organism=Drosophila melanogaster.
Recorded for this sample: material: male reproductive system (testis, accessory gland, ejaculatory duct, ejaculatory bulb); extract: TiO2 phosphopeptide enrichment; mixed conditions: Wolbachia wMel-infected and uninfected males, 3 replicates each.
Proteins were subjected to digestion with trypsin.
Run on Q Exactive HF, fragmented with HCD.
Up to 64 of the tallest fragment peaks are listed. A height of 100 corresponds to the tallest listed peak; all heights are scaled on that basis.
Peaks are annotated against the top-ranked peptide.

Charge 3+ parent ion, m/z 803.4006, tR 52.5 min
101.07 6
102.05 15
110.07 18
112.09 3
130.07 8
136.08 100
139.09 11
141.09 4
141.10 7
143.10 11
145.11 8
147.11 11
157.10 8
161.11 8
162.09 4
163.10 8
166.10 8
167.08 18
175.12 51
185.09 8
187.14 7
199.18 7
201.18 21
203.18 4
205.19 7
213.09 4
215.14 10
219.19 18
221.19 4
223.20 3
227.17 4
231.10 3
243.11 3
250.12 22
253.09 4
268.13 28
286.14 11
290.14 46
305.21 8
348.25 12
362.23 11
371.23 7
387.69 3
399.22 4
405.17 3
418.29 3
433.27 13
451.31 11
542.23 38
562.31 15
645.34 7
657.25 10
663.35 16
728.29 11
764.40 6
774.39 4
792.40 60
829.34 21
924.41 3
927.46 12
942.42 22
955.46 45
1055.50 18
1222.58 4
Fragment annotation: 102.05 -> immonium E, 110.07 -> immonium H, 112.09 -> immonium R-NH3, 136.08 -> immonium Y, 157.10 -> int(PS-CO), 167.08 -> int(PS-H2O), 175.12 -> y1, 185.09 -> int(PS), 187.14 -> int(TL-CO), 199.18 -> int(LI-CO), 213.09 -> int(ET-H2O), 215.14 -> int(TL), 227.17 -> int(LI), 231.10 -> int(ET), 253.09 -> int(DH), 268.13 -> int(PST-H2O), 286.14 -> int(PST), 290.14 -> y2, 305.21 -> intact tag, 362.23 -> b1, 399.22 -> int(PSTL), 405.17 -> y3, 433.27 -> b2, 542.23 -> y4, 562.31 -> b3, 645.34 -> b4-H2O, 657.25 -> y5, 663.35 -> b4, 728.29 -> y6, 764.40 -> a5, 774.39 -> b5-H2O, 792.40 -> b5, 829.34 -> y7, 924.41 -> y8-H2O, 927.46 -> a6, 942.42 -> y8, 955.46 -> b6, 1055.50 -> y9, 1222.58 -> b9-H2O
ID: (+304.21)-GAETEYPSTLILTADHDDR, 99%
Modifications: an iTRAQ 8-plex tag on the N-terminus
Molecular formula: C96[13C]7H162N27[15N]O38
Monoisotopic mass: 2407.1810 Da
Precursor mass error: -0.4 ppm
Intensity explained: 76%
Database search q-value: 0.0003
Source protein: Prolyl endopeptidase (Dmel\CG5355, Q9VKW5)
Location: 670-688
Taxon: Drosophila melanogaster
Observed mass: 2407.180 Da
Order not fixed by the main ion series: P7-L10